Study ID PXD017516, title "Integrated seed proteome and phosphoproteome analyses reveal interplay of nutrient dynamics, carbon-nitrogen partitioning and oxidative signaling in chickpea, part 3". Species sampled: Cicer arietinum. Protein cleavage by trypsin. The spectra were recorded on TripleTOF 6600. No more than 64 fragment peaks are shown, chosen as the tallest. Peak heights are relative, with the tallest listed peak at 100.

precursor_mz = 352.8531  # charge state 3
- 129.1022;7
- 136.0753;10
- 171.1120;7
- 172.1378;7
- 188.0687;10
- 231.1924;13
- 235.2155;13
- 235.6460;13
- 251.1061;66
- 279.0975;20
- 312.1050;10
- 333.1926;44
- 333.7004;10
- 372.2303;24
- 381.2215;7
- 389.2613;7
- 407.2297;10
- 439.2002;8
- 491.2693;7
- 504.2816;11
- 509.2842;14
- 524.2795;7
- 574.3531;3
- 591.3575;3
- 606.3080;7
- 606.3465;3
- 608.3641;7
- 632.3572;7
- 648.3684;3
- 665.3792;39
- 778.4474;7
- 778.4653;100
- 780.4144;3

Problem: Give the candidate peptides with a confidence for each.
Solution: DYLGVHPQK, confident, 98%

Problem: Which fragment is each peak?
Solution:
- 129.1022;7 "y1-H2O+"
- 136.0753;10 "immonium Y"
- 171.1120;7 "?"
- 172.1378;7 "?"
- 188.0687;10 "?"
- 231.1924;13 "?"
- 235.2155;13 "?"
- 235.6460;13 "?"
- 251.1061;66 "a2+"
- 279.0975;20 "b2+"
- 312.1050;10 "?"
- 333.1926;44 "y6++"
- 333.7004;10 "?"
- 372.2303;24 "y3+"
- 381.2215;7 "y7-NH3++"
- 389.2613;7 "?"
- 407.2297;10 "?"
- 439.2002;8 "?"
- 491.2693;7 "?"
- 504.2816;11 "?"
- 509.2842;14 "y4+"
- 524.2795;7 "?"
- 574.3531;3 "?"
- 591.3575;3 "?"
- 606.3080;7 "?"
- 606.3465;3 "?"
- 608.3641;7 "y5+"
- 632.3572;7 "?"
- 648.3684;3 "?"
- 665.3792;39 "y6+"
- 778.4474;7 "?"
- 778.4653;100 "y7+"
- 780.4144;3 "?"

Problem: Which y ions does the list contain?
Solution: y3, y4, y5, y6 and y7.